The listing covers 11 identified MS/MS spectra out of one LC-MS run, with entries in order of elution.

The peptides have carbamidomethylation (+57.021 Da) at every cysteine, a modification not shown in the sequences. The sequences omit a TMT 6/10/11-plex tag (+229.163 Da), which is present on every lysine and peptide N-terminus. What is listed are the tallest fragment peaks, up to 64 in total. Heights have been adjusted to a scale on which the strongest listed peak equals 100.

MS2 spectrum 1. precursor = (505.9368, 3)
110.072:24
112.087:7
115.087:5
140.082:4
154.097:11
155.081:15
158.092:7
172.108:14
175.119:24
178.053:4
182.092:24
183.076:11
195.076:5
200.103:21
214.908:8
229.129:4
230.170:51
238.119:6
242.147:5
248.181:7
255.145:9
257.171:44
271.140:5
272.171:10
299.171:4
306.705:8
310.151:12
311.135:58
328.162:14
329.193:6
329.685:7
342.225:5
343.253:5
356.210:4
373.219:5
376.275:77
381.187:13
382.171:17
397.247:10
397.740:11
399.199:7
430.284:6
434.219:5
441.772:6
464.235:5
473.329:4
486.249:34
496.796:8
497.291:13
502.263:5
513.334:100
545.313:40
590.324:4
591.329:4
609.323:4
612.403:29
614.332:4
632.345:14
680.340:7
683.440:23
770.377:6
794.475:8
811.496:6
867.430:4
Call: LSDSPERETPR
Estimated confidence: 0.99
Fragment ions:
112.087	immonium R-NH3
158.092	y1-NH3
175.119	y1
230.170	tag ion
255.145	y2-NH3
272.171	y2
329.685	y5^2
343.253	b1
373.219	y3
430.284	b2
434.219	y7-NH3^2
486.249	y8^2
502.263	y4
545.313	b3
614.332	b4-H2O
632.345	b4
770.377	y6-NH3
867.430	y7-NH3

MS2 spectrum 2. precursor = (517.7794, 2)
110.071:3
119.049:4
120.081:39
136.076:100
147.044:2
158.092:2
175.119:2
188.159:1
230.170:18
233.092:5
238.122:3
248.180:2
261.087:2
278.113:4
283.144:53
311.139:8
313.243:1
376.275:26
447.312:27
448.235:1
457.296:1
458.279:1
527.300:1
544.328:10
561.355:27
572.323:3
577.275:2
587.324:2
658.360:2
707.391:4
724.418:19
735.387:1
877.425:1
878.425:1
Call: LDEAMAR
Estimated confidence: 0.85
Fragment ions:
158.092	y1-NH3
175.119	y1
230.170	tag ion
448.235	y4
458.279	b2
577.275	y5
587.324	b3
658.360	b4

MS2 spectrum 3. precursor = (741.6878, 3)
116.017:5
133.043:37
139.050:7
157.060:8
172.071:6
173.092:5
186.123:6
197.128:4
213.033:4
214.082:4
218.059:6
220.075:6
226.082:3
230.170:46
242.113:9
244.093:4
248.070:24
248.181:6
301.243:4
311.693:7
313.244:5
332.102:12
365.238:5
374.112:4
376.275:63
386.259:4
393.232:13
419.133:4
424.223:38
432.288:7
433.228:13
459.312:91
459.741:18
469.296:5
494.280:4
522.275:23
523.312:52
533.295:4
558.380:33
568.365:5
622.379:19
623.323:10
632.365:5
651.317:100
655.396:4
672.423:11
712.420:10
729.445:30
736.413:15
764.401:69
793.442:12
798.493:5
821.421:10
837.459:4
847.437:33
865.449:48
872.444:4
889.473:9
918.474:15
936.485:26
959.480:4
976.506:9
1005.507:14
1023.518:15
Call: YEEITASCSCGNVM(ox)K
Estimated confidence: 0.99
Fragment ions:
133.043	immonium C(cam)
172.071	internal-GN
173.092	internal-TA
218.059	internal-CG
220.075	internal-SC-CO
230.170	tag ion
248.070	internal-SC
311.693	y3^2
332.102	internal-CGN
365.238	a1
376.275	y1
393.232	b1
419.133	internal-SCGN
459.312	y2-CH4SO
494.280	a2
522.275	b2
523.312	y2
558.380	y3-CH4SO
622.379	y3
623.323	a3
651.317	b3
672.423	y4-CH4SO
729.445	y5-CH4SO
764.401	b4
793.442	y5
837.459	a5
847.437	b5-H2O
865.449	b5
889.473	y6-CH4SO
918.474	b6-H2O
936.485	b6
976.506	y7-CH4SO
1005.507	b7-H2O
1023.518	b7

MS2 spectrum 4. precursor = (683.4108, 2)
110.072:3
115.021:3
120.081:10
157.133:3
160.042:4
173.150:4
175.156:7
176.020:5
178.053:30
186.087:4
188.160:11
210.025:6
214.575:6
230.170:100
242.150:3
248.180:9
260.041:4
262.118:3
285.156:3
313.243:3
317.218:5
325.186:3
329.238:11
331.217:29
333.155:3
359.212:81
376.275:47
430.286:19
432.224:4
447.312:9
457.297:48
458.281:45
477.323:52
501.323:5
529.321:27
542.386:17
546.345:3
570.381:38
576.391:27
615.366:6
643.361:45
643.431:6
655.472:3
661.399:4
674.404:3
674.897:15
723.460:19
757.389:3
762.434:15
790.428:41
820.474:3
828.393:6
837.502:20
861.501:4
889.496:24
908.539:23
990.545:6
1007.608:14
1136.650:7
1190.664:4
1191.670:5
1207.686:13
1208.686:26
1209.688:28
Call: EVANFVTK
Estimated confidence: 0.99
Fragment ions:
120.081	immonium F
186.087	internal-AN
230.170	tag ion
262.118	internal-NF
285.156	internal-VAN
331.217	a1
333.155	internal-ANF
359.212	b1
376.275	y1
430.286	a2
432.224	internal-VANF
458.281	b2
477.323	y2
501.323	a3
529.321	b3
576.391	y3
615.366	a4
643.361	b4
674.404	precursor-H2O^2
674.897	precursor-NH3^2
723.460	y4
762.434	a5
790.428	b5
820.474	y5-NH3
837.502	y5
861.501	a6
889.496	b6
908.539	y6
990.545	b7
1007.608	y7

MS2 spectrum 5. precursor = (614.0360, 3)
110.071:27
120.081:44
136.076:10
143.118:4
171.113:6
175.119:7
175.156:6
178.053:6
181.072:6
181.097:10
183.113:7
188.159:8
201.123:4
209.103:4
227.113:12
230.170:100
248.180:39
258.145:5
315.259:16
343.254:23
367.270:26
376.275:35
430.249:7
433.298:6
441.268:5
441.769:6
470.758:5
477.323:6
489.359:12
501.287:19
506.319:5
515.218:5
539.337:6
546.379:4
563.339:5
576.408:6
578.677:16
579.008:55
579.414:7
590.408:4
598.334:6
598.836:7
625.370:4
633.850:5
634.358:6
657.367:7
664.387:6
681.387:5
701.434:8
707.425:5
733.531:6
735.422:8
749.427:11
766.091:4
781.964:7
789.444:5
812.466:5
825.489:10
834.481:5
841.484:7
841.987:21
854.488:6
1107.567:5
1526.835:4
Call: IYGTAWADKK
Estimated confidence: 0.99
Fragment ions:
136.076	immonium Y
230.170	tag ion
315.259	a1
343.254	b1
367.270	y2^2
376.275	y1
506.319	b2
563.339	b3
664.387	b4
707.425	a5
733.531	y2
735.422	b5
749.427	y9^2
1107.567	b8

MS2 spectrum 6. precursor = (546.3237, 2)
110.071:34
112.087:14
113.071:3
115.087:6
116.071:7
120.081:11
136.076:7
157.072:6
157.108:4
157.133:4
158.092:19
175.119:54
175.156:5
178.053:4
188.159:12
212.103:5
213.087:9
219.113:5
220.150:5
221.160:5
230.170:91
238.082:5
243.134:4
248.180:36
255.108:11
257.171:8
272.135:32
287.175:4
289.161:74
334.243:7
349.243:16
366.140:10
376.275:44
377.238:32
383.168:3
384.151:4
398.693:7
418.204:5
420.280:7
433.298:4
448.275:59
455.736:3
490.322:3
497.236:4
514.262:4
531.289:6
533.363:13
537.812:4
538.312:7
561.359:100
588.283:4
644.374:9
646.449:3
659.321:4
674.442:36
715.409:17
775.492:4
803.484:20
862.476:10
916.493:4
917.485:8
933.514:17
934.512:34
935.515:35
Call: FALIENR
Estimated confidence: 0.99
Fragment ions:
112.087	immonium R-NH3
120.081	immonium F
157.108	y1-H2O
158.092	y1-NH3
175.119	y1
230.170	tag ion
243.134	internal-IE
272.135	y2-NH3
289.161	y2
349.243	a1
377.238	b1
418.204	y3
420.280	a2
448.275	b2
514.262	y4-NH3
531.289	y4
533.363	a3
537.812	precursor-NH3^2
561.359	b3
644.374	y5
646.449	a4
674.442	b4
715.409	y6
775.492	a5
803.484	b5

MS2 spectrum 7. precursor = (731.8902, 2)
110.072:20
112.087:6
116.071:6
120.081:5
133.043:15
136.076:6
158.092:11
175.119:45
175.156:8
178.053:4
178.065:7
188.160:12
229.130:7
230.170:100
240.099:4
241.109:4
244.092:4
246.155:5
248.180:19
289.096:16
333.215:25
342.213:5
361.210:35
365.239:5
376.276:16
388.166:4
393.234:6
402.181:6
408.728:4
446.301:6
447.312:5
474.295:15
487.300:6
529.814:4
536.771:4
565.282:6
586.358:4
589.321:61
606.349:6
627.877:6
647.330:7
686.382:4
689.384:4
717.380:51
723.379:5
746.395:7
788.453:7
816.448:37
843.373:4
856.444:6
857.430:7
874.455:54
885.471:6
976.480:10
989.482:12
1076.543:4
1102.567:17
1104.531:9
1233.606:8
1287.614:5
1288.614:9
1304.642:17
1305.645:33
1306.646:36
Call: MLDQVCQLAR
Estimated confidence: 0.99
Fragment ions:
112.087	immonium R-NH3
133.043	immonium C(cam)
158.092	y1-NH3
175.119	y1
229.130	y2-NH3
230.170	tag ion
244.092	internal-DQ
246.155	y2
289.096	internal-CQ
333.215	a1
342.213	y3-NH3
361.210	b1
388.166	internal-QVC
402.181	internal-CQL
446.301	a2
474.295	b2
487.300	y4
589.321	b3
647.330	y5
689.384	a4
717.380	b4
723.379	precursor-NH3^2
746.395	y6
788.453	a5
816.448	b5
857.430	y7-NH3
874.455	y7
976.480	b6
989.482	y8
1076.543	a7
1102.567	y9
1104.531	b7

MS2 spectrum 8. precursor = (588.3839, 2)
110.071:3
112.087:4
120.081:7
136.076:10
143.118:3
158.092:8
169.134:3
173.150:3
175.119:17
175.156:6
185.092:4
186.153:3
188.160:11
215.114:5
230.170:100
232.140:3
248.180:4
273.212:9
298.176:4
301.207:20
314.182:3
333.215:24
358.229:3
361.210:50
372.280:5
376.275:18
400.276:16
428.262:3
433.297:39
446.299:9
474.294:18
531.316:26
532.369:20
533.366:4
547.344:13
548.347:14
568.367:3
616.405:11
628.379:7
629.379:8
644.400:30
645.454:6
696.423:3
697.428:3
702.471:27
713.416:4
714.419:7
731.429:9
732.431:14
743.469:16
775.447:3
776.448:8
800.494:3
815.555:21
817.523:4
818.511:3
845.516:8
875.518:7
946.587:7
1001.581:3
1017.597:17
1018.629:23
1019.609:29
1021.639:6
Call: MIGLVGK
Estimated confidence: 0.99
Fragment ions:
230.170	tag ion
333.215	a1
361.210	b1
376.275	y1
433.297	y2
446.299	a2
474.294	b2
531.316	b3
532.369	y3
616.405	a4
644.400	b4
645.454	y4
702.471	y5
743.469	b5
800.494	b6
815.555	y6

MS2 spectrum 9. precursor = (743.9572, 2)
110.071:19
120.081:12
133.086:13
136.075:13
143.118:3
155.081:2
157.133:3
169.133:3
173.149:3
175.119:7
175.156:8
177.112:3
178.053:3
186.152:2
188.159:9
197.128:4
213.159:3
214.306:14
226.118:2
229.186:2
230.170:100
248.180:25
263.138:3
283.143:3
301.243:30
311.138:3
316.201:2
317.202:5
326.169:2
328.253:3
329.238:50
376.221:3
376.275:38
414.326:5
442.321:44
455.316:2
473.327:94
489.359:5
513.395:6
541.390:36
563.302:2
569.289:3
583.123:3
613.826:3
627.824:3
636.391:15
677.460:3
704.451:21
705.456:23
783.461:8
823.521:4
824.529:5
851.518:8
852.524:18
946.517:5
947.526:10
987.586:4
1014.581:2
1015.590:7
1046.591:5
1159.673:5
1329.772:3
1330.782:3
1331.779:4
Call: VLVYFYPK
Estimated confidence: 0.99
Fragment ions:
120.081	immonium F
136.075	immonium Y
213.159	internal-LV
230.170	tag ion
263.138	internal-VY
283.143	internal-YF-CO
301.243	a1
311.138	internal-YF
329.238	b1
376.221	internal-LVY
376.275	y1
414.326	a2
442.321	b2
455.316	y2-H2O
473.327	y2
513.395	a3
541.390	b3
636.391	y3
704.451	b4
783.461	y4
823.521	a5
851.518	b5
946.517	y5
1014.581	b6

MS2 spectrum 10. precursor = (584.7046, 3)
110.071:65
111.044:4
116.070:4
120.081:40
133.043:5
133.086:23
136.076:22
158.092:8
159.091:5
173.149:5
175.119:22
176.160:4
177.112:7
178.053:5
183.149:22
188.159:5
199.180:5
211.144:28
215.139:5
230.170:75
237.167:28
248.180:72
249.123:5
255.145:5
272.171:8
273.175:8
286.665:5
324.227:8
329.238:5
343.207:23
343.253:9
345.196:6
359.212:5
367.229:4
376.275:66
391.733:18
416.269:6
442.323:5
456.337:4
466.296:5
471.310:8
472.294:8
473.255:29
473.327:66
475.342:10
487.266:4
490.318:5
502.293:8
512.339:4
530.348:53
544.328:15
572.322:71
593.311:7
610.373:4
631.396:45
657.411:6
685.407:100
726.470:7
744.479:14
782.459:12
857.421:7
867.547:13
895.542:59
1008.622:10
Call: DQVLPLILTGPK
Estimated confidence: 0.99
Fragment ions:
183.149	internal-LP-CO
211.144	internal-LP
215.139	internal-LT
230.170	tag ion
237.167	y2^2
324.227	internal-LPL
345.196	b1
376.275	y1
473.255	b2
473.327	y2
512.339	y3-H2O
530.348	y3
544.328	a3
572.322	b3
631.396	y4
657.411	a4
685.407	b4
726.470	y5-H2O
744.479	y5
782.459	b5
867.547	a6
895.542	b6
1008.622	b7

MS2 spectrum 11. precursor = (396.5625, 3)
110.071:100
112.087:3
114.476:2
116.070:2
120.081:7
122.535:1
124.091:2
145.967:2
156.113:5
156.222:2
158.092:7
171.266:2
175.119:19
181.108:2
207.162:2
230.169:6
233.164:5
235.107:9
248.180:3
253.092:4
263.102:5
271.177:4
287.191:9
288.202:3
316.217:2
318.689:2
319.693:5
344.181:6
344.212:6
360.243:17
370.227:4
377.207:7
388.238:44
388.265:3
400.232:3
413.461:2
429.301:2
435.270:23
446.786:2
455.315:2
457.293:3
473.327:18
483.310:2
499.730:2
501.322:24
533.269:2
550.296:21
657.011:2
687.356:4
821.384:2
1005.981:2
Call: GTLHDFLR
Estimated confidence: 0.99
Fragment ions:
110.071	immonium H
112.087	immonium R-NH3
120.081	immonium F
158.092	y1-NH3
175.119	y1
230.169	tag ion
235.107	internal-DF-CO
253.092	internal-HD
263.102	internal-DF
271.177	y2-NH3
287.191	b1
288.202	y2
319.693	b4^2
344.181	y5^2
360.243	a2
370.227	b2-H2O
377.207	b5^2
388.238	b2
435.270	y3
473.327	a3
483.310	b3-H2O
501.322	b3
533.269	y4-NH3
550.296	y4
687.356	y5

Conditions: The peptides come from proteins digested with trypsin.